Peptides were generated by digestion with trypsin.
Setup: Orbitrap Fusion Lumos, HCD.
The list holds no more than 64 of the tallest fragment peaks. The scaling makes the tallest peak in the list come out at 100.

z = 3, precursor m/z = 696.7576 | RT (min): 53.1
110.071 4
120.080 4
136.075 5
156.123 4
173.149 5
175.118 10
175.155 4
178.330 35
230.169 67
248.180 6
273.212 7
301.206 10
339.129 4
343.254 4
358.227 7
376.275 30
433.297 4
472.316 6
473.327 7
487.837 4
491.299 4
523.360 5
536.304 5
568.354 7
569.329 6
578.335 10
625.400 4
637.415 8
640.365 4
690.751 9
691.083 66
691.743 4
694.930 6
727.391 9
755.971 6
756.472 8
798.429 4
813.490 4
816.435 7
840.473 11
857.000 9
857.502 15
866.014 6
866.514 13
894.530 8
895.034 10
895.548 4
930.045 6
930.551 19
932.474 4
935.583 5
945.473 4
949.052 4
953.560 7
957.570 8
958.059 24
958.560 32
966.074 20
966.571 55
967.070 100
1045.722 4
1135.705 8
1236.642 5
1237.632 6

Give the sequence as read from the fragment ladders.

The precursor ion at m/z 696.7576 carries charge 3+, so its neutral mass is 2087.251 Da.

y ladder as read from the C-terminus, with water plus a proton (19.018) as the base:
y1 376.275: +357.257 = K(+229.16)
y2 491.299: +115.024 = D
y3 578.335: +87.036 = S
y4 935.583: +357.248 = K(+229.16)
y6 1135.705: +200.122 = a gap that could be L/I + S, or T + V
From: last y ion; to: whole peptide (MH+); difference: 952.55 = a gap that this step does not resolve

b series, reading in from the N-terminus, initial value a proton (1.007):
b1 301.206: +300.199 = A with the terminal +229.16
b2 358.227: +57.021 = G
b4 569.329: +211.102 = a gap that could be N + P
b5 640.365: +71.036 = A
b6 727.391: +87.026 = S
b7 840.473: +113.082 = L/I
b8 953.560: +113.087 = L/I

So far the sequence reads (tmt)-AG[gap 211.102]ASLL[gap 200.122]K(tmt)SDK(tmt), with masses in place of the unread parts. I and L are not distinguished.

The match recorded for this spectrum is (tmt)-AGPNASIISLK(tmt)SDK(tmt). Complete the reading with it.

PN accounts for the 211.102 gap (calc. 211.096).
SL accounts for the 200.122 gap (calc. 200.116).
Whole peptide: calculated 2087.256 Da, measured 2087.251.

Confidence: almost certain, 99%
Fragment assignments: y1 at 376.28 | y2 at 491.30 | y3 at 578.34 | y4 at 935.58 | y6 at 1135.71 | y6(2+) at 568.35 | y12(2+) at 866.01 | y13(2+) at 894.53 | b1 at 301.21 | b2 at 358.23 | b4 at 569.33 | b5 at 640.37 | b6 at 727.39 | b7 at 840.47 | b8 at 953.56 | b11(2+) at 755.97 | b13(2+) at 857.00 | y12-17(2+) at 857.50 | a1 at 273.21 | precursor-18(3+) at 690.75 | precursor-17(3+) at 691.08 | cleaved tag at 230.17 | b11(2+) isotope at 756.47 | y13(2+) isotope at 895.03